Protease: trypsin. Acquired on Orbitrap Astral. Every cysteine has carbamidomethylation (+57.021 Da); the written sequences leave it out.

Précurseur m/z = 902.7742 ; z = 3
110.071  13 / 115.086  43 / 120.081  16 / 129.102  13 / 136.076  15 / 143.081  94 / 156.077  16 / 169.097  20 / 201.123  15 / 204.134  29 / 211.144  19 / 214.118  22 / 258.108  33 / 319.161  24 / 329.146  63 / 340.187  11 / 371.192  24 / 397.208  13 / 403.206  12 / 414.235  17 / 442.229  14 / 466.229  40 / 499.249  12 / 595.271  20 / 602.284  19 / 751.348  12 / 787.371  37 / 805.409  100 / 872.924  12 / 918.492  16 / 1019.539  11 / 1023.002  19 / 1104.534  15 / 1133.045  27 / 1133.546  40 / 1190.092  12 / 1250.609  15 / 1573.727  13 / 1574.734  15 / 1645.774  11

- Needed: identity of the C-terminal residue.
  K, that is, lysine.

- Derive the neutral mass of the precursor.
  2705.301 Da; that is (m/z − 1.00728) times 3.

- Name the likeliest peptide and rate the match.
  1) AAADLGYTVTVAHDACATLPLEFDGK, probability 99%

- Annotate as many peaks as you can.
  204.134 -> y2 | 319.161 -> y3 | 466.229 -> y4 | 595.271 -> y5 | 805.409 -> y7 | 403.206 -> y7²⁺ | 918.492 -> y8 | 1019.539 -> y9 | 1250.609 -> y11 | 1573.727 -> y14 | 787.371 -> y14²⁺ | 1023.002 -> y19²⁺ | 1104.534 -> y20²⁺ | 1133.045 -> y21²⁺ | 143.081 -> b2 | 214.118 -> b3 | 329.146 -> b4 | 442.229 -> b5 | 499.249 -> b6 | 129.102 -> y1-H2O | 115.086 -> a2 | 414.235 -> a5 | 201.123 -> internal TV | 211.144 -> internal LP | 258.108 -> internal AAD | 340.187 -> internal PLE | 371.192 -> internal AADL | 602.284 -> internal PLEFD | 110.071 -> imm. H | 120.081 -> imm. F | 136.076 -> imm. Y | 1133.546 -> y21²⁺ isotope | 1574.734 -> y14 isotope

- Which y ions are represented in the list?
  y2, y3, y4, y5, y7, y8, y9, y11, y14, y19, y20 and y21.

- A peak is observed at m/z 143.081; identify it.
  The annotation at m/z 143.081 is b2, which stands for the first 2 residues (AA), charge 1+.

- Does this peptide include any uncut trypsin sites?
  No, none.

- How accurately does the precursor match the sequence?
  Error in ppm: 0.0 (calculated m/z 902.7742).